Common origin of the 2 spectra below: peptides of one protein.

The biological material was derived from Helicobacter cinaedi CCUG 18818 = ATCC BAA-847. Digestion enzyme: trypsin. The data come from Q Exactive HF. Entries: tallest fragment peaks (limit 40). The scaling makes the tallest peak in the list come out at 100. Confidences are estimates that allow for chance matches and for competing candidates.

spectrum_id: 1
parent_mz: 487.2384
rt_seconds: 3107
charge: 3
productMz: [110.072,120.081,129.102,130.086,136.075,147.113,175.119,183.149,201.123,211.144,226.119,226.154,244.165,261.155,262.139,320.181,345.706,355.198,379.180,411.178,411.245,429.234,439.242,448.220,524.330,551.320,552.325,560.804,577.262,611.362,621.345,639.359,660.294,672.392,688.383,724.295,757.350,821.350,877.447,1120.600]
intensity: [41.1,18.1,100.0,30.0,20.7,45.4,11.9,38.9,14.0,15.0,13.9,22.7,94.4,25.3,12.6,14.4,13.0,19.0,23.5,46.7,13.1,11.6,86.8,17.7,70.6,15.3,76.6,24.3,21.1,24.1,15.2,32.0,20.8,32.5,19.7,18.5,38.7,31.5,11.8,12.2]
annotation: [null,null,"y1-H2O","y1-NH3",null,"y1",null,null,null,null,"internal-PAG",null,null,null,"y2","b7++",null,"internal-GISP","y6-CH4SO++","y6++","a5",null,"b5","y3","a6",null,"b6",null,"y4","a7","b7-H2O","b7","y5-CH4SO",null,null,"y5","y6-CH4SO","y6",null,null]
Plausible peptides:
* RPAGGISPM(ox)EWDK	99%

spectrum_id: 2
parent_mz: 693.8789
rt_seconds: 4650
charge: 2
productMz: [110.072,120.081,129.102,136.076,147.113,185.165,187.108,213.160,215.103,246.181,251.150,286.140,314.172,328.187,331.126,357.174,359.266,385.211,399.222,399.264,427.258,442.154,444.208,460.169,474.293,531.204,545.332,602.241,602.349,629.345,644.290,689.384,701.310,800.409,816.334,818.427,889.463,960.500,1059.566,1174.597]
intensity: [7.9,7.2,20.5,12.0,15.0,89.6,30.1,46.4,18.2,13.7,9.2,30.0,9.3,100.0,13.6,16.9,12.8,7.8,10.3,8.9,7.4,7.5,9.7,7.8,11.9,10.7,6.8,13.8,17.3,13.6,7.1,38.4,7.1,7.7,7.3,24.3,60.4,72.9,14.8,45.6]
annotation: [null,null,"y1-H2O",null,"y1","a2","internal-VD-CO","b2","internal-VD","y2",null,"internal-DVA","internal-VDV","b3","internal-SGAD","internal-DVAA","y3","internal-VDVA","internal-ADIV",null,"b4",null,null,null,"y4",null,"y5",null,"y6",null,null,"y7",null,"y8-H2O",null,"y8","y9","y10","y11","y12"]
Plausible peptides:
* LVDVAAESGADIVK	99%

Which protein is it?
N-acetylneuraminate synthase (neuB, A0AAI8MNA6).

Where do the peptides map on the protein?
LVDVAAESGADIVK (24-37), RPAGGISPMEWDK (305-317).

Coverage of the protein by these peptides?
covered=27; length=335 residues; coverage=8%